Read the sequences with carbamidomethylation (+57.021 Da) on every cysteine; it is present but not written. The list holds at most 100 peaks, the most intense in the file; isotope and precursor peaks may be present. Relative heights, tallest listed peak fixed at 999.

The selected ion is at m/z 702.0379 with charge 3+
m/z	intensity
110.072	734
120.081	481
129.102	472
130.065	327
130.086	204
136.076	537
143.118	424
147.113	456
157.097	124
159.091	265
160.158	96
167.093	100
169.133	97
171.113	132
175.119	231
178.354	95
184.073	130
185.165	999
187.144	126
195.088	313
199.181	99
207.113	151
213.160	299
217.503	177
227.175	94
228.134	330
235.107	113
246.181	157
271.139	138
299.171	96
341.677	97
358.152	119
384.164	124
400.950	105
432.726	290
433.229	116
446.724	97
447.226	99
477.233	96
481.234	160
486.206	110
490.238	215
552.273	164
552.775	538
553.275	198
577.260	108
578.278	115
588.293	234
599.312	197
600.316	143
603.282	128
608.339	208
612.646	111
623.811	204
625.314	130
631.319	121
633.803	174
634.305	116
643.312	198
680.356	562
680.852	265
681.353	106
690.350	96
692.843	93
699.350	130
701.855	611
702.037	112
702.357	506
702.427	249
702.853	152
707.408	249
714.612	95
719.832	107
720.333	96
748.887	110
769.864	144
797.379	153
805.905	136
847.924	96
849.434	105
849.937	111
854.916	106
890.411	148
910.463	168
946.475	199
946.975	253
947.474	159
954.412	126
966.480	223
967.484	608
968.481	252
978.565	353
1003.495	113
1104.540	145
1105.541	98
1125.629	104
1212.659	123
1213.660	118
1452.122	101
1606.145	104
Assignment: LVGHYQGHSFGTLVNTFVK
Conf.: 99%
Alternatives: none
Modifications: none
Molecular formula: C98H146N26O26
Monoisotopic mass: 2103.0902 Da
Mass error: +0.8 ppm
Cleavages seen: 10 of 18
Source protein: 1,4-benzoquinone reductase-like (A0A0F7SUQ2)
Protein positions: 182-200
Species: Phaffia rhodozyma
Precursor neutral mass: 2103.092 Da
Order not fixed by the main ion series: L1-V2, G3-H4, Y5-H8, G11-L13, T16-F17
Annotated peaks: 110.072 -> Imm-H, 120.081 -> Imm-F, 129.102 -> y(1)-H2O, 130.086 -> y(1)-NH3, 136.076 -> Imm-Y, 147.113 -> y(1), 185.165 -> a(2), 213.160 -> b(2), 246.181 -> y(2), 358.152 -> int. GHY, 446.724 -> b(8)++, 447.226 -> b(8)++ isotope, 481.234 -> b(9)-H2O++, 486.206 -> int. GHYQ, 490.238 -> b(9)++, 608.339 -> y(5), 631.319 -> y(17)+++, 633.803 -> b(12)-H2O++, 634.305 -> b(12)-H2O++ isotope, 680.356 -> b(6)-H2O, 681.353 -> b(6)-H2O isotope, 690.350 -> b(13)-H2O++, 699.350 -> b(13)++, 702.037 -> p+++, 707.408 -> y(6), 748.887 -> b(14)++, 805.905 -> b(15)++, 847.924 -> b(16)-NH3++, 849.434 -> y(15)++, 849.937 -> y(15)++ isotope, 946.475 -> y(17)++, 946.975 -> y(17)++ isotope, 947.474 -> y(17)++ 2nd isotope, 978.565 -> y(9), 1125.629 -> y(10), 1212.659 -> y(11), 1213.660 -> y(11) isotope

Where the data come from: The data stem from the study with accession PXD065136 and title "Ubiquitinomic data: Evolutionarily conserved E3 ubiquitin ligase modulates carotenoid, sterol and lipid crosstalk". Origin (species): Phaffia rhodozyma. Sample conditions: strain: CBS 6938; material: cells; time: 12 h culture; extract: K-ε-GG ubiquitin remnant peptide enrichment. The peptides come from proteins digested with trypsin. Instrument: Q Exactive HF-X; fragmentation: HCD.